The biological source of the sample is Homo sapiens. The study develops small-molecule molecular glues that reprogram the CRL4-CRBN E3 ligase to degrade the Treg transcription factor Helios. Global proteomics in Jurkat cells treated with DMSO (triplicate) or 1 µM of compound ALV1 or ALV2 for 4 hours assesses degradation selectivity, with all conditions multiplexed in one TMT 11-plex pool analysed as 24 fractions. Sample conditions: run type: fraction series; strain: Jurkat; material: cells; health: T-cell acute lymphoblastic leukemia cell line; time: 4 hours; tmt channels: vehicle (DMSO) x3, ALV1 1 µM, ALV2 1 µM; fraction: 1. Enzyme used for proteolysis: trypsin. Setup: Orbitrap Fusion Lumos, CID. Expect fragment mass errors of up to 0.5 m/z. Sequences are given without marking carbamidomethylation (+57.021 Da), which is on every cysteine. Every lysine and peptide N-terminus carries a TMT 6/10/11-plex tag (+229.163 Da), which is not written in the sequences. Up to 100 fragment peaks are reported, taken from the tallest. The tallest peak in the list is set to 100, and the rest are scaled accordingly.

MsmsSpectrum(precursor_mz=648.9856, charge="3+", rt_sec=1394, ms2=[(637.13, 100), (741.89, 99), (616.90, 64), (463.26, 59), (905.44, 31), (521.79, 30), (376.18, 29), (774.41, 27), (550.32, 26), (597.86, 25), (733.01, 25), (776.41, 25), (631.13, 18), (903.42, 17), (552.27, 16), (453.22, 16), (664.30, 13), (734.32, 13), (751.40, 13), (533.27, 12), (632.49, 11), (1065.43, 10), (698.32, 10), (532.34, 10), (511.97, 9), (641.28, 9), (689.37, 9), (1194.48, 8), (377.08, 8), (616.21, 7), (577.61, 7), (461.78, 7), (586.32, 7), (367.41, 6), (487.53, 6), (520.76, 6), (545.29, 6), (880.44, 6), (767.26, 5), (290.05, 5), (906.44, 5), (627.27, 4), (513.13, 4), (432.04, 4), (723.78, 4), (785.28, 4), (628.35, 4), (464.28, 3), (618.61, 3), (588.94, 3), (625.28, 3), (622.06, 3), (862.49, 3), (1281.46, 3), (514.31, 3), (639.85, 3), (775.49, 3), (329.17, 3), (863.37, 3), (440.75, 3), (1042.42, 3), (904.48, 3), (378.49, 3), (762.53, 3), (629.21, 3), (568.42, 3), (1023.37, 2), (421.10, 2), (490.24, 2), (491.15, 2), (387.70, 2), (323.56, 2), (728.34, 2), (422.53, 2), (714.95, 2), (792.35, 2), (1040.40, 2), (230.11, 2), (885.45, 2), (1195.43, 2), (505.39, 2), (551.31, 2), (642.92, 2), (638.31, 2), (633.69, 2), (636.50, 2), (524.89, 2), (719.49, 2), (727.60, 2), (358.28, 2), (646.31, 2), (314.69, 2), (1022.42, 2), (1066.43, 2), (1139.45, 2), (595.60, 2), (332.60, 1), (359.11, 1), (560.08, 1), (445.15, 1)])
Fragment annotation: 463.26 is y2, 550.32 is y3, 664.30 is y4, 751.40 is y5, 880.44 is y6, 440.75 is y6++, 1040.40 is y7, 520.76 is y7++, 586.32 is y8++, 329.17 is b1, 545.29 is b3, 774.41 is b5, 905.44 is b6, 453.22 is b6++, 1065.43 is b7, 1194.48 is b8, 597.86 is b8++, 698.32 is b10++, 741.89 is b11++, 785.28 is b12++, 532.34 is y3-H2O, 734.32 is y5-NH3, 632.49 is b9-H2O++, 689.37 is b10-H2O++, 733.01 is b11-H2O++, 776.41 is b12-H2O++, 376.18 is y1 or y5++, 533.27 is b7++ or y3-NH3, 641.28 is b9++ or y9-H2O++, 464.28 is y2 isotope, 551.31 is y3 isotope, 775.49 is b5 isotope, 906.44 is b6 isotope, 1066.43 is b7 isotope, 1195.43 is b8 isotope
ID: VSETQMCESNSSK 0.99
Modified residues: only the fixed ones
Chemical formula: C72[13C]8H135N19[15N]2O30S2
Calculated monoisotopic mass: 1943.9334 Da
Precursor mass error: +0.8 ppm
Intensity explained: 56%
Source protein: G patch domain-containing protein 8 (GPATCH8, Q9UKJ3)
Position in protein: 502-514
Protein's organism: Homo sapiens
Observed mass: 1943.935 Da
Residues the ladder does not order: S2-E3, T4-Q5